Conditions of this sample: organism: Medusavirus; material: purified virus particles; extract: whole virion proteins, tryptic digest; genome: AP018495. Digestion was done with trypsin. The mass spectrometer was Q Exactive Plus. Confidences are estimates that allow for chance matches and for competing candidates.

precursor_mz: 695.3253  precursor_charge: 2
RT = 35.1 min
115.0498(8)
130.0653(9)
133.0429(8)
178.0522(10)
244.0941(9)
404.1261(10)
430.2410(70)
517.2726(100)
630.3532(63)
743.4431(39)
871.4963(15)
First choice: GGEDC(cam)QLLSPGTR (0.99)
Formula: C55H92N18O22S | Monoisotopic mass: 1388.6354 Da | Precursor mass error: +0.4 ppm | Cleavages seen: 7 of 12 | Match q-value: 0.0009
Marked peaks:
115.0498,b2
133.0429,imm. C(cam)
244.0941,b3
404.1261,int. DC(cam)Q
430.2410,y4
517.2726,y5
630.3532,y6
743.4431,y7
871.4963,y8